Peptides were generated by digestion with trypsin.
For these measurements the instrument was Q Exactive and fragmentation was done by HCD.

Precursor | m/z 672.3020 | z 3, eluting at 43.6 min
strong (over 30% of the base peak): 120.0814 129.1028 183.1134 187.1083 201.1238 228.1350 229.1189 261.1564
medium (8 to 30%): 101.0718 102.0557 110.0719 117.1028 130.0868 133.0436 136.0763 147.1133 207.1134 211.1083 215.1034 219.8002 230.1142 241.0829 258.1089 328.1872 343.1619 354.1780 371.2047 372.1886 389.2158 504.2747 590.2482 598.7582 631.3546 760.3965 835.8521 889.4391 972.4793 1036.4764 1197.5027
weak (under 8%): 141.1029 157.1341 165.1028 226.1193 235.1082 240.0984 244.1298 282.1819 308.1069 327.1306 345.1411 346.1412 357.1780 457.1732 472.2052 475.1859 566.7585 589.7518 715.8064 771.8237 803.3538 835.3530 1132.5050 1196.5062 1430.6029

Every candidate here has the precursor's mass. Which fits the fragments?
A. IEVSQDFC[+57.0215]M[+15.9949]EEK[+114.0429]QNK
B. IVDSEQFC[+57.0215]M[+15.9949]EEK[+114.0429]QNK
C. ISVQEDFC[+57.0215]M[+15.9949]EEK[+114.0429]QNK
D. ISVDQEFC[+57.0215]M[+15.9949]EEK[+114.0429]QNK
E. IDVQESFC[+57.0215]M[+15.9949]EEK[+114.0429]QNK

IDVQESFC[+57.0215]M[+15.9949]EEK[+114.0429]QNK, option E.

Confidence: firm
Peak labels: immonium Q 101.0718, immonium E 102.0557, immonium F 120.0814, y1-H2O 129.1028, y1-NH3 130.0868, immonium C(cam) 133.0436, y1 147.1133, internal DV-CO 187.1083, a2 201.1238, internal SF-CO 207.1134, b2-H2O 211.1083, internal DV 215.1034, internal VQ 228.1350, b2 229.1189, internal QE-CO 230.1142, internal SF 235.1082, internal QE-H2O 240.0984, y2-NH3 244.1298, internal QE 258.1089, y2 261.1564, internal FC[+57.0215] 308.1069, internal QES-H2O 327.1306, b3 328.1872, internal DVQ 343.1619, internal QES 345.1411, internal VQE 357.1780, y3-H2O 371.2047, y3-NH3 372.1886, y3 389.2158, internal DVQE 472.2052, y8-CH4SO++ 566.7585, y8-H2O++ 589.7518, y8-NH3++ 590.2482, y8++ 598.7582, y4 631.3546, y10++ 715.8064, y5 760.3965, y12-H2O++ 835.3530, y12-NH3++ 835.8521, y6 889.4391, y7-CH4SO 972.4793, y7 1036.4764, y8-CH4SO 1132.5050, y8 1196.5062, y8 isotope 1197.5027, y10 1430.6029